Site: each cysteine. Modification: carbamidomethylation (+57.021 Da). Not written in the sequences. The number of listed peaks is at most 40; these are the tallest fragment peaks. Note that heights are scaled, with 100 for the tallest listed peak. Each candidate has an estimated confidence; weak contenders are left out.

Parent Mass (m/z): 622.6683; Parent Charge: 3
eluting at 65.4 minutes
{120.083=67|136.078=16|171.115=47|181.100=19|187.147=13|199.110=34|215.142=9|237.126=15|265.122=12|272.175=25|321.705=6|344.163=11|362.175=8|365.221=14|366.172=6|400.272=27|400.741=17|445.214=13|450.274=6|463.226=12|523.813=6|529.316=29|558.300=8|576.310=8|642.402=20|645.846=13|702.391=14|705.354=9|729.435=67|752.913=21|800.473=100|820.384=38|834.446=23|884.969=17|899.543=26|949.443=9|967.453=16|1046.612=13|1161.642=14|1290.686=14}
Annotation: 120.08 imm(F), 136.08 imm(Y), 171.12 a(2), 181.10 b(2)-H2O, 187.15 int(TI-CO), 199.11 b(2), 215.14 int(TI), 237.13 int(TY-CO), 265.12 int(TY), 272.18 y(2), 321.71 y(5)++, 344.16 b(3)-H2O, 362.18 b(3), 365.22 y(6)++, 366.17 int(TYT), 400.27 y(3), 400.74 y(7)++, 445.21 b(4)-H2O, 450.27 y(8)++, 463.23 b(4), 523.81 y(9)++, 529.32 y(4), 558.30 b(5)-H2O, 576.31 b(5), 642.40 y(5), 645.85 y(11)++, 702.39 y(12)++, 705.35 b(6), 729.44 y(6), 752.91 y(13)++, 800.47 y(7), 820.38 b(7), 834.45 y(14)++, 884.97 y(15)++, 899.54 y(8), 949.44 b(8)-H2O, 967.45 b(8), 1046.61 y(9), 1161.64 y(10), 1290.69 y(11)
Leading candidate: PTYTIEDFVASLEKPR (prob. 99%)
Mods: none | Elemental formula: C85H132N20O27 | Monoisotopic mass: 1864.9571 Da | Matched intensity: 100% | Bonds covered: 14 of 15 | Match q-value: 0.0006 | Observed mass: 1864.983 Da | Order not shown by the fragments: P15-R16

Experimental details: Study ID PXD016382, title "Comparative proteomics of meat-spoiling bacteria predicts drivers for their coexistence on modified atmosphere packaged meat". Sample conditions: material: bacterial cells; medium: meat simulation medium; time: exponential growth phase. The protease here was trypsin. Spectra were acquired by HCD fragmentation; the instrument was Q Exactive HF-X.